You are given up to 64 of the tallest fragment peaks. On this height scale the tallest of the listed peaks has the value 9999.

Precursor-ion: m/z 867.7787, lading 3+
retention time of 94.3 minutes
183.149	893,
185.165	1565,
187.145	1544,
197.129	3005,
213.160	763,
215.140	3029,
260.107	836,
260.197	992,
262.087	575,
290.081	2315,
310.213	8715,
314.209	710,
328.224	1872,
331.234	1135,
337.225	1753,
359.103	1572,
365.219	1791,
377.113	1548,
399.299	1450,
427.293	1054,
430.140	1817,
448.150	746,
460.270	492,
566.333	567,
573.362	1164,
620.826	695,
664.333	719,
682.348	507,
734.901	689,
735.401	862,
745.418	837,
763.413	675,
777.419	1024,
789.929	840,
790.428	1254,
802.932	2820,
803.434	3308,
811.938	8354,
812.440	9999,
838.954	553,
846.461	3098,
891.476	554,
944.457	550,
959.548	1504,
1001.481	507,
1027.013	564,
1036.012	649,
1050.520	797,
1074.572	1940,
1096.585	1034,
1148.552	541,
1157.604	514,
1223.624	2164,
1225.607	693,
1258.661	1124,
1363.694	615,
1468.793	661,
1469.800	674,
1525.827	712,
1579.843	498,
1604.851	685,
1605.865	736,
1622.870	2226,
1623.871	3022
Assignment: LTLVC[Carbamidomethyl]ESAPGPITM[Carbamidomethyl]DLTGDLEALK
Estimated confidence: 75%
Neutral mass: 2600.314 Da
Annotation: 310.213 [b(3)-H2O] | 846.461 [y(8)] | 215.140 [b(2)] | 197.129 [b(2)-H2O] | 1074.572 [y(10)] | 328.224 [b(3)] | 365.219 [internal PGPI] | 359.103 [internal C[Carbamidomethyl]ES-H2O] | 377.113 [internal C[Carbamidomethyl]ES] | 187.145 [a(2)] | 959.548 [y(9)] | 399.299 [a(4)] | 573.362 [y(5)] | 331.234 [y(3)] | 427.293 [b(4)] | 260.197 [y(2)] | 745.418 [y(7)] | 448.150 [internal C[Carbamidomethyl]ESA] | 314.209 [y(3)-NH3] | 1363.694 [y(12)] | 682.348 [y(12)++] | 460.270 [y(4)]

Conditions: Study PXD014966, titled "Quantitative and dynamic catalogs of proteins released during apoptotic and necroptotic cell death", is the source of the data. Taxon: Homo sapiens. The sample: time: 7 h; method: label-free. Enzyme used for proteolysis: trypsin. Precursors were fragmented using HCD.